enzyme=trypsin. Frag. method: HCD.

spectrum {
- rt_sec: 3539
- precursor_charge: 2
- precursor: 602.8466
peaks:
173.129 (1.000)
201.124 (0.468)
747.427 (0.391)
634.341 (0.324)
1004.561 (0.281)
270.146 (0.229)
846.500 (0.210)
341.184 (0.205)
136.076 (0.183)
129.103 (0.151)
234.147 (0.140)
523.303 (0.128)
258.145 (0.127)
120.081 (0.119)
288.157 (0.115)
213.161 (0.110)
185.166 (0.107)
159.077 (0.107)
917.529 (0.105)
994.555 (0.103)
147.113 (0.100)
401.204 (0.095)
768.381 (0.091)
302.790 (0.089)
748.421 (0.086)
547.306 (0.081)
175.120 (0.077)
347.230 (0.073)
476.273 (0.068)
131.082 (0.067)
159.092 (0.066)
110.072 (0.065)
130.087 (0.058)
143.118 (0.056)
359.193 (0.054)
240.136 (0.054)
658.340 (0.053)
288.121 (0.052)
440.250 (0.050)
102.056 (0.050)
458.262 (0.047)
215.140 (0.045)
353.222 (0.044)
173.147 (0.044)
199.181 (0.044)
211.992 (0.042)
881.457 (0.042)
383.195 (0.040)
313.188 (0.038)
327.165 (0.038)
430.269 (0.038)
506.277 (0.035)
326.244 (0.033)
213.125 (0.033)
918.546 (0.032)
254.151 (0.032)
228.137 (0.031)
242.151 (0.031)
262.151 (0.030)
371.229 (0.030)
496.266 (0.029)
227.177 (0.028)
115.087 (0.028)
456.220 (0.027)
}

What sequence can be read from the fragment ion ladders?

Precursor m/z = 602.8466, charge = 2+, neutral mass = 1203.679 Da.

Here is the y series, read from the C-terminus and starting from water plus a proton (19.018):
y1 147.113: +128.095 = K
y2 234.147: +87.034 = S
y3 347.230: +113.083 = L/I
y4 476.273: +129.043 = E
y5 547.306: +71.033 = A
y6 634.341: +87.035 = S
y7 747.427: +113.086 = L/I
y8 846.500: +99.073 = V
y9 917.529: +71.029 = A
y10 1004.561: +87.032 = S
Intact peptide (MH+) less the final y ion: 200.12 = maybe L/I + S, or T + V; order not shown

b series | from N-terminus | start H+ (1.007):
b2 201.124: +200.117 = maybe L/I + S, or T + V; order not shown
b3 288.157: +87.033 = S
b4 359.193: +71.036 = A
b5 458.262: +99.069 = V

From these steps alone: (200.117 Da)SAVLSAELSK. Leu and Ile weigh the same, so both are written L.

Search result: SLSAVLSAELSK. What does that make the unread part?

SL weighs 200.116, for the gap of 200.117.
Calculated mass 1203.671 Da; observed 1203.679 Da.

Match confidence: confident
Ion assignments:
173.129: a2
201.124: b2
747.427: y7
634.341: y6
1004.561: y10
270.146: b3-H2O
846.500: y8
341.184: b4-H2O
129.103: y1-H2O
234.147: y2
258.145: internal SAV
288.157: b3
213.161: internal VL
185.166: internal VL-CO
159.077: internal SA
917.529: y9
147.113: y1
401.204: internal LSAE
547.306: y5
347.230: y3
476.273: y4
131.082: internal SA-CO
130.087: y1-NH3
359.193: b4
240.136: internal SAV-H2O
288.121: internal SAE
440.250: b5-H2O
102.056: immonium E
458.262: b5
430.269: a5
371.229: internal LSAV